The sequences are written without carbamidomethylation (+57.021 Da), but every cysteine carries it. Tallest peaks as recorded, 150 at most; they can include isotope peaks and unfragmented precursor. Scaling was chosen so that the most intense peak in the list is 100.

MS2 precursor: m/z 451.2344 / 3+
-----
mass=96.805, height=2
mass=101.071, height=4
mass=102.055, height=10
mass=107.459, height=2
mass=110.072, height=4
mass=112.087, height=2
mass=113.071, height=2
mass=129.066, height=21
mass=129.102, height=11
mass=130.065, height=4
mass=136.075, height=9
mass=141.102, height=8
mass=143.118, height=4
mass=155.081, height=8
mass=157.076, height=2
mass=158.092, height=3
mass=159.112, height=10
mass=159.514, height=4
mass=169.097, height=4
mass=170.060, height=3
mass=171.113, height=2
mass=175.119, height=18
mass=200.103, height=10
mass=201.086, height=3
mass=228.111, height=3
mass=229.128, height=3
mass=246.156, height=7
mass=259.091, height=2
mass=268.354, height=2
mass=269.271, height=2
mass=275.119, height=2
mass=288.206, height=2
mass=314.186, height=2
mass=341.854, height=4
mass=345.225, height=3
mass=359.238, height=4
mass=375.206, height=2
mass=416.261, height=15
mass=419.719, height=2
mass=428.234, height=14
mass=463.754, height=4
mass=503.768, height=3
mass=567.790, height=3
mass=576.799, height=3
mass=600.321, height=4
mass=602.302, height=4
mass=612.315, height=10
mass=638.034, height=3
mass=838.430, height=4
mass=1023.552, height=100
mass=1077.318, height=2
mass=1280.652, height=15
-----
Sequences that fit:
* AGAEPAPRPCLGR	secure, 99%
Calculated monoisotopic mass: 1350.6827 Da
Precursor mass error: -0.9 ppm
Cleavages seen: 9 of 12
Species: Homo sapiens
Order not shown by the fragments: P7-R8, P9-C10, L11-G12
Marked peaks: a2 at 101.071, immonium E at 102.055, immonium R-NH3 at 112.087, b2 at 129.066, int(PA-CO) at 141.102, int(LG-CO) at 143.118, y1-NH3 at 158.092, int(PA) at 169.097, int(LG) at 171.113, y1 at 175.119, b3 at 200.103, int(AE) at 201.086, y3 at 345.225, y7-NH3 2+ at 419.719, y7 2+ at 428.234, y8 2+ at 463.754, y9-NH3 2+ at 503.768, y10-H2O 2+ at 567.790, y10 2+ at 576.799, y5 at 602.302, y11 2+ at 612.315, y7-NH3 at 838.430, y9 at 1023.552, y12 at 1280.652

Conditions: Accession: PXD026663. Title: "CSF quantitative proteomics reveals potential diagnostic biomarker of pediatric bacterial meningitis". The sample analysed here came from Homo sapiens. The sample: material: cerebrospinal fluid. The protease here was trypsin. The spectra were recorded on Q Exactive. Processing: isotope clusters collapsed and converted to charge 1; other peaks left as measured.